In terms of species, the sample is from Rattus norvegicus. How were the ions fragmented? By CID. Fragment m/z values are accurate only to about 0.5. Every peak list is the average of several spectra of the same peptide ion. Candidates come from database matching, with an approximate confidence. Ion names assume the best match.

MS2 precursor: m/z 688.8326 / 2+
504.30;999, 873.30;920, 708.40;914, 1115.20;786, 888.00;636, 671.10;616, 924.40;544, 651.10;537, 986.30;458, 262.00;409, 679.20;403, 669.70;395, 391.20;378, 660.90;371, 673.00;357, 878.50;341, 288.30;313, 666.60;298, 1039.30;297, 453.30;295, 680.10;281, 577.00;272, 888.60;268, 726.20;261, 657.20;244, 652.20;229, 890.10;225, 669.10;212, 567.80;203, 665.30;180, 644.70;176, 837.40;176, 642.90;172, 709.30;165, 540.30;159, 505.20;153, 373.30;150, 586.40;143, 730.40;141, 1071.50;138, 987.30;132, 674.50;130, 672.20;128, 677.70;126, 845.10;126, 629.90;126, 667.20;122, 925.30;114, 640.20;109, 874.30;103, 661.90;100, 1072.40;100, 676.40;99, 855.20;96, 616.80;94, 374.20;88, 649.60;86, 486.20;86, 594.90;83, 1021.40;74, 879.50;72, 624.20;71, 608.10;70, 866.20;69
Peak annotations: 262.00 = y2 +DK | 391.20 = y3 +E | 504.30 = y4 +L | 651.10 = y5 +F | 708.40 = y6 +G | 837.40 = y7 +E | 924.40 = y8 +S | 1039.30 = y9 +D | 453.30 = b4 | 540.30 = b5 +S | 669.10 = b6 +E | 726.20 = b7 +G | 873.30 = b8 +F | 986.30 = b9 +L | 1115.20 = b10 +E | 486.20 = y4-H2O | 1021.40 = y9-H2O | 624.20 = y11-H2O^2 | 855.20 = b8-H2O | 505.20 = y4 13C | 709.30 = y6 13C | 874.30 = b8 13C | 925.30 = y8 13C | 987.30 = b9 13C
Sequences that fit:
1. Q[Gln->pyro-Glu]LLDSEGFLEDK: very strong, 99%
Chemical formula: C61H93N13O23 | Intensity explained: 50% | Order not fixed by the main ion series: Q1-L3, D11-K12